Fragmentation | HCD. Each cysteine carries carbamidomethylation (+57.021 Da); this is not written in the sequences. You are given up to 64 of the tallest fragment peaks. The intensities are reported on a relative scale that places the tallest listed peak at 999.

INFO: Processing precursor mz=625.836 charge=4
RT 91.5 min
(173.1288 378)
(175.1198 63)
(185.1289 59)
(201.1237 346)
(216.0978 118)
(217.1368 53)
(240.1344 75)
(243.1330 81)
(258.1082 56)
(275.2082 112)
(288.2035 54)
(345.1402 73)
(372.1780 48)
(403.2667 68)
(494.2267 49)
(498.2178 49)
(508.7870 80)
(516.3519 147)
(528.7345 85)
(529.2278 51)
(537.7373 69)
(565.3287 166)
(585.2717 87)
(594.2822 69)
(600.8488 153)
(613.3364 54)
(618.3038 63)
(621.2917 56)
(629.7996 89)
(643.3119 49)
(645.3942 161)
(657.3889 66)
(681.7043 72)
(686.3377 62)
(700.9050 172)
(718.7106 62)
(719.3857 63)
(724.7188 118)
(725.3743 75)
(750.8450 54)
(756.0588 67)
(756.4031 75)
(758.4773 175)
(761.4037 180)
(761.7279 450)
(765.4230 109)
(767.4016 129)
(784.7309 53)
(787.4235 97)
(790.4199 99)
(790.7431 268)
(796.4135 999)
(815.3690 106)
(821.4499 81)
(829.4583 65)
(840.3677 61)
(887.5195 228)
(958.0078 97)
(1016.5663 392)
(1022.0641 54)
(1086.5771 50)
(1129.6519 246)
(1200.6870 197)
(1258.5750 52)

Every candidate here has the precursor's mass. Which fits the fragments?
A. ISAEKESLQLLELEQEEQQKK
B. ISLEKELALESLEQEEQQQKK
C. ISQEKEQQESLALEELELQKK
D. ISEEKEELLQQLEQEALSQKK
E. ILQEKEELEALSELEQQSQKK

C. b and y ions matched in the spectrum: 5 for A, 5 for B, 26 for C, 5 for D and 3 for E.

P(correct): 0.99
What each peak is: 173.1288: a2, 185.1289: internal-LA, 201.1237: b2, 216.0978: internal-SQ, 243.1330: internal-LE, 258.1082: internal-QE, 275.2082: y2, 345.1402: internal-SQE, 372.1780: internal-LEE, 403.2667: y3, 508.7870: y8²⁺, 516.3519: y4, 565.3287: y9²⁺, 585.2717: b10-H2O²⁺, 594.2822: b10²⁺, 600.8488: y10²⁺, 645.3942: y5, 657.3889: y11²⁺, 681.7043: y17³⁺, 686.3377: b12²⁺, 700.9050: y12²⁺, 724.7188: y18³⁺, 758.4773: y6, 765.4230: y13²⁺, 767.4016: y19³⁺, 796.4135: y20³⁺, 829.4583: y14²⁺, 887.5195: y7, 958.0078: y16²⁺, 1016.5663: y8, 1022.0641: y17²⁺, 1086.5771: y18²⁺, 1129.6519: y9, 1200.6870: y10